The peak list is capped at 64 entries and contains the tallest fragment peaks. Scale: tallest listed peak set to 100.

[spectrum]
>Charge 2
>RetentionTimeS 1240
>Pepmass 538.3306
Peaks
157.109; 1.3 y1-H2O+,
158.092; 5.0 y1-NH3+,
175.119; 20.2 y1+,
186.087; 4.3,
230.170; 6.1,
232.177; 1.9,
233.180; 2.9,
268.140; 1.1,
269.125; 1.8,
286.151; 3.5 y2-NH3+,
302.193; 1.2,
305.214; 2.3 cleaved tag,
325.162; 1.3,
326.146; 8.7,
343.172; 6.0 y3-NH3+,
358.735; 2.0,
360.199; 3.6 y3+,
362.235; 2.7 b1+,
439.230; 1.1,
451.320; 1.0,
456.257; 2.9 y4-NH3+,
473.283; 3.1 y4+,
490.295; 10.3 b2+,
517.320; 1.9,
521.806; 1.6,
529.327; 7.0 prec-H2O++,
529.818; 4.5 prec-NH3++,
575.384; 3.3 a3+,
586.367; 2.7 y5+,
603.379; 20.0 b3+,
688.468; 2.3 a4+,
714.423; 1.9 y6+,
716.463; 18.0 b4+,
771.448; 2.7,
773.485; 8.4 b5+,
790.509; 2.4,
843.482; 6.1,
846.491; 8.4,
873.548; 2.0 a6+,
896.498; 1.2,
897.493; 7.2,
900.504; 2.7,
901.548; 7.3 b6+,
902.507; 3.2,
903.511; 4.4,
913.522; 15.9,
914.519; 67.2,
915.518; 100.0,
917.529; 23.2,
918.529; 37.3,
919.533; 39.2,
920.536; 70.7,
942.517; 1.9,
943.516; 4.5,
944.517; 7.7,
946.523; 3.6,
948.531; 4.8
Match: (+304.21)-GQLLGQR (confidence 99%)
PTMs: a TMTpro tag on the N-terminus
Calculated monoisotopic mass: 1074.6470 Da
Precursor error: -0.4 ppm
Explained intensity: 23%
From protein: WD repeat-containing protein 13 (Wdr13, Q91V09)
Protein's organism: Mus musculus
Observed mass: 1074.647 Da

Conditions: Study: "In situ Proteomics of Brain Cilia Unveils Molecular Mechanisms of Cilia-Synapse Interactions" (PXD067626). Organism: Mus musculus. Digestion was done with trypsin. Fragmented using HCD.